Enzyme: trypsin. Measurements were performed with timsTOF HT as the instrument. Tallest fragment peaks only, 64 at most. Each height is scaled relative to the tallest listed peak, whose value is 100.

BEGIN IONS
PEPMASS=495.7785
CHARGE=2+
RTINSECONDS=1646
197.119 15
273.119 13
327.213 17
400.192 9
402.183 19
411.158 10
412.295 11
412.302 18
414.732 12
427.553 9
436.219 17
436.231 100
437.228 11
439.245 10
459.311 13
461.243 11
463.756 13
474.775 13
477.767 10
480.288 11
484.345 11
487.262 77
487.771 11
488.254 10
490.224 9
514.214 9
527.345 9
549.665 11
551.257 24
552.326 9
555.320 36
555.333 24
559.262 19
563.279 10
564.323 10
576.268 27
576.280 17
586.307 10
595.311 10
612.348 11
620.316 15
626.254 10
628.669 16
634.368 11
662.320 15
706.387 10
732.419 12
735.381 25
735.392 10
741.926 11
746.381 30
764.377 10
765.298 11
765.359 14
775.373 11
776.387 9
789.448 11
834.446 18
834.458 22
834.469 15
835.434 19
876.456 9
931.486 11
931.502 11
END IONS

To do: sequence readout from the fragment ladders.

The precursor sits at m/z 495.7785 with charge 2+, so the neutral mass is 989.542 Da.

y-ion ladder, read starting at the C-terminus, from H2O plus a proton (19.018):
y 436.231: +417.213 = a stretch that the mass alone does not identify
y 551.257: +115.026 = a gap consistent with D
y 735.381: +184.124 = possibly A + L/I
y 834.446: +99.065 = V
Last y ion to whole peptide (MH+): 156.10 = R

In the b series, reading runs from the N-terminus and begins at a proton (1.007):
b 327.213: +326.206 = a stretch that the mass alone does not identify
b 555.320: +228.107 = possibly D + L/I, or E + V, or M + P
b 612.348: +57.028 = G
Spacing between the final b ion and MH+ minus water: 360.19 = a stretch that the mass alone does not identify

The complement of y 735.381 lies 71.04 from b 327.213: A
The complement of y 551.257 lies 113.09 from b 327.213: L/I

The steps fix RVAL[115.026]G[360.19], where a mass stands for residues that they leave open. L is written for L/I.

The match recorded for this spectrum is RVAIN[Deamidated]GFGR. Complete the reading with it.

N[Deamidated] accounts for the 115.026 gap (calc. 115.027).
FGR accounts for the 360.19 gap (calc. 360.191).
Whole peptide: calculated 989.541 Da, measured 989.542.

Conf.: very strong, 99%
Peak assignments: 327.213: b3, 436.231: y4, 487.262: precursor-NH3++, 551.257: y5, 555.320: b5, 595.311: b6-NH3, 612.348: b6, 735.381: y7, 834.446: y8